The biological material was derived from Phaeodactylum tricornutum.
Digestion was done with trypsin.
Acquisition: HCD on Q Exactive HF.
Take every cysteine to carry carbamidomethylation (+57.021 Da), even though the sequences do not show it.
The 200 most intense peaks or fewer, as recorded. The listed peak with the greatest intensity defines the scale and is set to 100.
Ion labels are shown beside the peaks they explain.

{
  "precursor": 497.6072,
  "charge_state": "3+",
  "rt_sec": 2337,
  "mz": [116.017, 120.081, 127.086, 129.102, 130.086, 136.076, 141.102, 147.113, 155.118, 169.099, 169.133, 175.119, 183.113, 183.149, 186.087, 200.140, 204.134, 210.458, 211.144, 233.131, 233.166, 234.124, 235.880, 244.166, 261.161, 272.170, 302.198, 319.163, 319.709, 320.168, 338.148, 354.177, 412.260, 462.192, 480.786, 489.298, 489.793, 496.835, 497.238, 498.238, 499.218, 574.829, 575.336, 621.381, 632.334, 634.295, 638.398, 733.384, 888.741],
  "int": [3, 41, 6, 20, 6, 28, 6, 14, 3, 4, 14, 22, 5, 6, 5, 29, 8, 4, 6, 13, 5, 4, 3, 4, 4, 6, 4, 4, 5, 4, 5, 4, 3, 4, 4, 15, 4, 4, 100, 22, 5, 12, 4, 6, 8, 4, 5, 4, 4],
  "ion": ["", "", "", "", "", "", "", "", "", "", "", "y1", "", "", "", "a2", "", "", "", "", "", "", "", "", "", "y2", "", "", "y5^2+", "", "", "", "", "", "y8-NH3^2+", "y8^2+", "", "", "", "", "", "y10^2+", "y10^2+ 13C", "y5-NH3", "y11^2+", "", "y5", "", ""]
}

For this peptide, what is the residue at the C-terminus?
Arginine (R)

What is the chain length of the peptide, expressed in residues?
Its length is 13 residues.

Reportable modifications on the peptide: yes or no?
Nope.

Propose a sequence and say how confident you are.
#1 NLDGNPIEPLRPR	confident

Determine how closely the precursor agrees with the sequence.
That is an error of -0.2 ppm, since the calculated m/z is 497.6073.

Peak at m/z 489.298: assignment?
For m/z 489.298, the assignment is y8^2+: the last 8 residues (PIEPLRPR), charge 2+.